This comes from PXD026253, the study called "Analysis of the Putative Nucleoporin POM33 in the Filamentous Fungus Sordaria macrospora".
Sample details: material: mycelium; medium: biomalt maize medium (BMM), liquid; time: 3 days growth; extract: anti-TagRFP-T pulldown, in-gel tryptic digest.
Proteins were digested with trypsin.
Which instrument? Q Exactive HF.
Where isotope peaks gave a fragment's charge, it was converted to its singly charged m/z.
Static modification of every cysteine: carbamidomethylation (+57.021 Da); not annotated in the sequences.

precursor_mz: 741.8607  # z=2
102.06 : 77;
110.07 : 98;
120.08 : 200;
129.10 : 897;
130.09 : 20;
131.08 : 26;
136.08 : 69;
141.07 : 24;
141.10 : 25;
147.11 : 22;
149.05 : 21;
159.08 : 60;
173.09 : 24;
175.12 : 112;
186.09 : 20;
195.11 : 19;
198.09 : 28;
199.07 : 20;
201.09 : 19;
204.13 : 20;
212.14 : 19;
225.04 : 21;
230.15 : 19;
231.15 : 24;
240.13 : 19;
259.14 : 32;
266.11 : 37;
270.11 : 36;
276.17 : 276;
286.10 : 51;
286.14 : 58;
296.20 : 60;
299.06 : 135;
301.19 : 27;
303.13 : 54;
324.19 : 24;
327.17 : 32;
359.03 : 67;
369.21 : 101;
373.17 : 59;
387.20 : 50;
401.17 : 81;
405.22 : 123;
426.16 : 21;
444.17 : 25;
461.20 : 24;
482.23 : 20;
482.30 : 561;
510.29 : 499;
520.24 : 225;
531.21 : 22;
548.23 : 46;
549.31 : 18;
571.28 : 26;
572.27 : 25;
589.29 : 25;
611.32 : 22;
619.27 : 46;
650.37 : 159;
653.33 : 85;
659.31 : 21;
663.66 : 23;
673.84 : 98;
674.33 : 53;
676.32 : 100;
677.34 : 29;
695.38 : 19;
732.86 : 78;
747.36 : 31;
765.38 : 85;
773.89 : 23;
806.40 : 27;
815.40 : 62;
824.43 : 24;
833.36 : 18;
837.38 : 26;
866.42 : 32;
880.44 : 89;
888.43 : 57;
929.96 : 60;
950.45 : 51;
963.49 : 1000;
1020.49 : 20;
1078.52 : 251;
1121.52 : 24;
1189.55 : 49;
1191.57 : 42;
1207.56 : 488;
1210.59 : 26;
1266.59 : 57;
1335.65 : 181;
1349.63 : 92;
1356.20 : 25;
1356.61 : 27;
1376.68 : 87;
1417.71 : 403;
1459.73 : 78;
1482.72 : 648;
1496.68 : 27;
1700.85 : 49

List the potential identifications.
1) FKEDPTDTAFGVR: highly likely, 90%

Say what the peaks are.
{"175.12": "y1+ +R", "549.31": "y5+", "650.37": "y6+ +T", "765.38": "y7+ +D", "963.49": "y9+ +PT", "1078.52": "y10+ +D", "1207.56": "y11+ +E", "1335.65": "y12+ +K", "276.17": "b2+ +FK", "405.22": "b3+ +E", "520.24": "b4+ +D", "833.36": "b7+ +PTD", "1189.55": "y11-H2O+", "259.14": "b2-NH3+", "387.20": "b3-H2O+", "732.86": "parent-H2O++", "1482.72": "parent+", "373.17": "internal KED", "102.06": "imm E", "120.08": "imm F"}

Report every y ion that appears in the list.
y1, y5, y6, y7, y9, y10, y11 and y12.

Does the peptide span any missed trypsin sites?
The sequence shows 1: after K2.

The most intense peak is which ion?
Assignment for m/z 963.49: y9+, i.e. the last 9 residues (PTDTAFGVR), charge 1+.